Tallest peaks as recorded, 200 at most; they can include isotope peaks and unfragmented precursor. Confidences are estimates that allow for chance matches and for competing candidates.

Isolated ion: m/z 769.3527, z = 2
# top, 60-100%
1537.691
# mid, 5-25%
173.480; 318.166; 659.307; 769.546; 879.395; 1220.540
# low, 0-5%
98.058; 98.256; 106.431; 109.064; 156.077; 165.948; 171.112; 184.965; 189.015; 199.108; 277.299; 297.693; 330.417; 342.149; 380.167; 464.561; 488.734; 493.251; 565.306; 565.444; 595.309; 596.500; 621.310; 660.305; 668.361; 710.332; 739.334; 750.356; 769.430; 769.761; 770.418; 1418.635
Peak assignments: 318.166 (y3); 342.149 (int. PPM[Oxidation]); 380.167 (b4); 493.251 (b5); 595.309 (y6-CH4SO); 621.310 (b6); 659.307 (y6); 660.305 (y6 isotope); 750.356 (b7); 879.395 (b8); 1220.540 (b11); 1418.635 (b13); 1537.691 (p)
Candidates:
  ANGHLQEEPPM[Oxidation]PTT - 0.99
PTMs: oxidation on M11 | Calculated monoisotopic mass: 1536.6879 Da | Matched intensity: 77% | Cleavages seen: 7 of 13 | Protein's organism: Homo sapiens | Residues whose order the peaks leave open: A1-H4, P9-M11, P12-T13

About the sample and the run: Organism(s): Homo sapiens. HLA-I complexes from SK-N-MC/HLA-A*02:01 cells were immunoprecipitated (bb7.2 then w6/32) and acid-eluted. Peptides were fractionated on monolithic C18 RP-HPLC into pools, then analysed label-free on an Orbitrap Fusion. Recorded for this sample: run type: fraction series; strain: SK-N-MC expressing HLA-A*02:01; material: cells; health: Ewing sarcoma; treatment: untreated; extract: HLA class I peptides (bb7.2 immunoprecipitation); fraction: 3. The peptides under study were measured in the absence of a protease digestion step. MS/MS acquired on Orbitrap Fusion.